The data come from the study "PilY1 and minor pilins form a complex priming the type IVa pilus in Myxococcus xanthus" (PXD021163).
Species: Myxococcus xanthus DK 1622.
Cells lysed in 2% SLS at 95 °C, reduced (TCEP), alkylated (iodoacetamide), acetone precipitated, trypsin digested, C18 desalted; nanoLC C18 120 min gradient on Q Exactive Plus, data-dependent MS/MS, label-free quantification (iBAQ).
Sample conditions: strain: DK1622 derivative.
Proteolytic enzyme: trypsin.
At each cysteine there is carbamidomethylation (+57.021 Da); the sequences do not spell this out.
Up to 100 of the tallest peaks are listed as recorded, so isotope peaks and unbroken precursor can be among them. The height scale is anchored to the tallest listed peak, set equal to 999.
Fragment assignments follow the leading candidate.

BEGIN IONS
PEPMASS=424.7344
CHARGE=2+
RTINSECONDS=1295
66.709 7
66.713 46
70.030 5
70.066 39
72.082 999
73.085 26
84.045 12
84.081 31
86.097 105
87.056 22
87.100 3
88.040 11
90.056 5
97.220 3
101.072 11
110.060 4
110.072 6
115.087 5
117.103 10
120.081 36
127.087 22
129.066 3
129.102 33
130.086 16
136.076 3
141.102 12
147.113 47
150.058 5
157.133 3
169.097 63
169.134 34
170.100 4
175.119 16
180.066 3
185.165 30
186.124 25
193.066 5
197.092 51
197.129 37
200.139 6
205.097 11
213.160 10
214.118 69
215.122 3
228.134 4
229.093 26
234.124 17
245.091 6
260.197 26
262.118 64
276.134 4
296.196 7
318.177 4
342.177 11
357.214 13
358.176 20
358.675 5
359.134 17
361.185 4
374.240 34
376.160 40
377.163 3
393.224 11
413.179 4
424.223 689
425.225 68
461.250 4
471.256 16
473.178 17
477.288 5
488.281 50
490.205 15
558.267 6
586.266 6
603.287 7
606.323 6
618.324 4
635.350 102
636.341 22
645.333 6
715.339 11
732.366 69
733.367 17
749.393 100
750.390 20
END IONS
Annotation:
m/z 147.113: y(1) +K
m/z 260.197: y(2) +L
m/z 374.240: y(3) +N
m/z 488.281: y(4) +N
m/z 635.350: y(5) +F
m/z 318.177: y(5)(2+)
m/z 749.393: y(6) +N
m/z 214.118: b(2) +VN
m/z 361.185: b(3) +F
m/z 129.102: y(1)-H2O
m/z 130.086: y(1)-NH3
m/z 357.214: y(3)-NH3
m/z 471.256: y(4)-NH3
m/z 618.324: y(5)-NH3
m/z 732.366: y(6)-NH3
m/z 197.092: b(2)-NH3
m/z 186.124: a(2)
m/z 200.139: int. NL-CO
m/z 228.134: int. NL
m/z 229.093: int. NN
m/z 234.124: int. NF-CO
m/z 262.118: int. NF
m/z 342.177: int. NNL
m/z 376.160: int. NFN
m/z 490.205: int. NFNN
m/z 72.082: immonium V
m/z 84.081: immonium K-NH3
m/z 86.097: immonium L/I
m/z 87.056: immonium N
m/z 120.081: immonium F
m/z 73.085: immonium V 13C
m/z 87.100: immonium L/I 13C
m/z 215.122: b(2) 13C
m/z 377.163: int. NFN 13C
m/z 733.367: y(6)-NH3 13C
m/z 750.390: y(6) 13C
Likeliest peptide: VNFNNLK
ID confidence: very high
Other possibilities: n/a
Chemical formula: C38H61N11O11 | Bonds covered: 6 of 6 | From protein: YtxH domain-containing protein (MXAN_2720, Q1D8T6) | Residues: 2-8